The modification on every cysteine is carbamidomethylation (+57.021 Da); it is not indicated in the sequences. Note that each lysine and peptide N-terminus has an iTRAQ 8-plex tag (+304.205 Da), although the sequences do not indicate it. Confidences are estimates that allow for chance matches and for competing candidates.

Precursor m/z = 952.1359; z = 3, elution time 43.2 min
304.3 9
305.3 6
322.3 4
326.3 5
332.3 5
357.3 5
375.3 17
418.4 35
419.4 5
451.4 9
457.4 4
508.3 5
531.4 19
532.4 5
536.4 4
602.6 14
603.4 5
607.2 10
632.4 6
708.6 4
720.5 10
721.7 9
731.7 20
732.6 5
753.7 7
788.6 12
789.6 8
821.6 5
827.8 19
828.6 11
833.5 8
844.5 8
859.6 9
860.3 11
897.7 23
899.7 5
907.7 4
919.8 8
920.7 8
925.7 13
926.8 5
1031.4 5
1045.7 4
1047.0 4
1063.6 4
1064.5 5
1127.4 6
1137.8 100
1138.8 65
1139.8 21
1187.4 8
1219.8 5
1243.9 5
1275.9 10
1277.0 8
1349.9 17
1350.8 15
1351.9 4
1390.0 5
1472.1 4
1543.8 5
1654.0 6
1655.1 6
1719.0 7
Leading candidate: LLAEGHPDPDAELQRM[+15.9949]EQEAER, 0.99
Modified residues: oxidation on M16 | Elemental formula: C112[13C]7H192N35[15N]O43S | Monoisotopic mass: 2853.3870 Da | Precursor error: -0.4 ppm | Cleavages seen: 12 of 21 | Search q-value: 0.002 | Observed mass: 2853.386 Da
What each peak is: y2 = 304.3, y3 = 375.3, y5 = 632.4, y8 = 1064.5, y12(2+) = 753.7, y14(2+) = 859.6, y19(2+) = 1127.4, b1 = 418.4, b2 = 531.4, b3 = 602.6, b4 = 731.7, b5 = 788.6, b6 = 925.7, b8 = 1137.8, b10 = 1349.9, b19(3+) = 827.8, y3-18 = 357.3, b6-18 = 907.7, a6 = 897.7, b1 M+1 = 419.4, b2 M+1 = 532.4, b3 M+1 = 603.4, b4 M+1 = 732.6, b5 M+1 = 789.6, b6 M+1 = 926.8, b8 M+1 = 1138.8, b10 M+1 = 1350.8

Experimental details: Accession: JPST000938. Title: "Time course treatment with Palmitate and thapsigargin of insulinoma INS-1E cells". Species sampled: Rattus rattus. Recorded for this sample: material: INS-1E insulinoma cells; strain: INS-1E. Cleavage enzyme: trypsin. Measured on LTQ Orbitrap Velos (CID). Low-resolution MS/MS; allow 0.5 m/z on fragment masses.